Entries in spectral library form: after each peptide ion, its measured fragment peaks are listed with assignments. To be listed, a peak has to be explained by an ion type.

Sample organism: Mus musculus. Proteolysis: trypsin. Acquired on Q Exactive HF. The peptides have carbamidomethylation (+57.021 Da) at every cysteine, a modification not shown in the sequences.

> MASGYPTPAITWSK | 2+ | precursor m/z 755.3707
129.102	26	y1-H2O
136.076	100	imm. Y
147.113	19	y1
169.097	31	PA internal
171.113	18	PT-CO internal
175.090	40	a2
193.097	19	GY-CO internal
199.108	30	PT internal
203.085	26	b2
216.098	19	ASG internal
221.093	18	GY internal
234.146	37	y2
282.181	27	PAI internal
288.134	12	TW internal
290.116	18	b3
308.125	28	SGY internal
329.128	14	b4-H2O
347.138	10	b4
367.200	30	PTPA internal
383.230	19	TPAI internal
401.727	11	y7^2
420.226	31	y3
480.282	13	PTPAI internal
521.272	50	y4
569.305	7	PAITW internal
581.327	9	PTPAIT internal
634.354	15	y5
705.393	7	y6
802.449	78	y7
903.495	10	y8
982.536	10	y9-H2O
1000.546	58	y9
Match confidence: 0.99

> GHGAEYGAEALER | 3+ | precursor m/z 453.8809
110.072	35	imm. H
129.066	15	GA internal
136.076	88	imm. Y
158.092	12	y1-NH3
173.092	13	AE-CO internal
175.119	80	y1
195.089	27	b2
201.087	20	AE internal
252.110	20	b3
287.135	20	y2-NH3
304.161	45	y2
323.145	16	b4
400.220	9	y3-NH3
417.245	52	y3
424.191	7	a5
434.175	6	b5-H2O
452.187	29	b5
471.257	8	y4-NH3
488.283	100	y4
597.243	5	b6-H2O
599.316	33	y5-H2O
615.253	6	b6
617.326	65	y5
644.278	12	a7
654.265	14	b7-H2O
672.272	36	b7
688.370	16	y6
715.315	7	a8
743.303	14	b8
745.385	15	y7
Match confidence: 0.99